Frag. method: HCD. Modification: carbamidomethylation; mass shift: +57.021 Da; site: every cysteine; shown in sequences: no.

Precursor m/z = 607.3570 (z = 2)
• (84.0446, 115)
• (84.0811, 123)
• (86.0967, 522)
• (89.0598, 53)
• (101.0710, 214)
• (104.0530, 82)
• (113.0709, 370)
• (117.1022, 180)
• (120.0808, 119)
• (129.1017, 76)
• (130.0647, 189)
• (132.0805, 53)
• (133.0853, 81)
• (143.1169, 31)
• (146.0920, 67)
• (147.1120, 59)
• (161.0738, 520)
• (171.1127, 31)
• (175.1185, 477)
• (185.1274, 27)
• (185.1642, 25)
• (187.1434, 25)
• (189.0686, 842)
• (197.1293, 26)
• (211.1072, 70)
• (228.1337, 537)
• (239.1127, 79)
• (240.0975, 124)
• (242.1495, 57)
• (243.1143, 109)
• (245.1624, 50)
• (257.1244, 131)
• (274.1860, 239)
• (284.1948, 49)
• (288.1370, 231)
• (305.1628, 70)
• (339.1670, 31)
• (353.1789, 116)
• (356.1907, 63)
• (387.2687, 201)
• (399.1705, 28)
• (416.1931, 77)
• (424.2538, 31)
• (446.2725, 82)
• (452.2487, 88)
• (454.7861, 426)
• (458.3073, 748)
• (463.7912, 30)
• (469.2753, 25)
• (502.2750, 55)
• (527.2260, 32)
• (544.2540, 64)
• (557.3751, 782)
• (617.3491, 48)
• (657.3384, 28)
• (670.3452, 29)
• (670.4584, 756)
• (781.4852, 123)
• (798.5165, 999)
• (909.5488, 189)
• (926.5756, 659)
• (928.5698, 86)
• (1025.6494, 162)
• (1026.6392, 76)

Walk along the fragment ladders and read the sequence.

A precursor at m/z 607.3570 with charge 2+ means a neutral mass of 1212.699 Da.

y ions read from the C-terminal end; the starting point is water plus a proton (19.018):
y1 175.1185: +156.1007 = R
y2 274.1860: +99.0675 = V
y3 387.2687: +113.0827 = L/I
y4 458.3073: +71.0386 = A
y5 557.3751: +99.0678 = V
y6 670.4584: +113.0833 = L/I
y7 798.5165: +128.0581 = Q
y8 926.5756: +128.0591 = Q
y9 1025.6494: +99.0738 = V
Step from the last y ion to MH+: 188.06 = a mass that would fit G + M

The b series goes from the N-terminus, and its starting value is a proton (1.007):
b2 189.0686: +188.0613 = a mass that would fit G + M, or S + T
b3 288.1370: +99.0684 = V
b4 416.1931: +128.0561 = Q
b5 544.2540: +128.0609 = Q
b6 657.3384: +113.0844 = L/I

That gives {188.0613}VQQLVALVR; these steps do not settle the rest. L stands for leucine or isoleucine, which have the same mass.

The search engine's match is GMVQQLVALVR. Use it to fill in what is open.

188.0613: GM, 188.062 by calculation
Its calculated mass is 1212.701 Da, and the precursor gives 1212.699.

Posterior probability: 99%
Marked peaks: 798.5165 = y7, 189.0686 = b2, 557.3751 = y5, 670.4584 = y6, 458.3073 = y4, 926.5756 = y8, 228.1337 = VQ internal, 86.0967 = imm(L/I), 161.0738 = a2, 175.1185 = y1, 274.1860 = y2, 288.1370 = b3, 101.0710 = imm(Q), 387.2687 = y3, 909.5488 = y8-NH3, 1025.6494 = y9, 257.1244 = QQ internal, 781.4852 = y7-NH3, 84.0446 = imm(Q-NH3), 104.0530 = imm(M), 416.1931 = b4, 544.2540 = b5, 356.1907 = VQQ internal, 242.1495 = QL internal, 284.1948 = LVA internal, 527.2260 = b5-NH3, 143.1169 = VA-CO internal, 171.1127 = VA internal, 463.7912 = y8++, 399.1705 = b4-NH3, 657.3384 = b6, 185.1274 = AL internal, 469.2753 = VQQL internal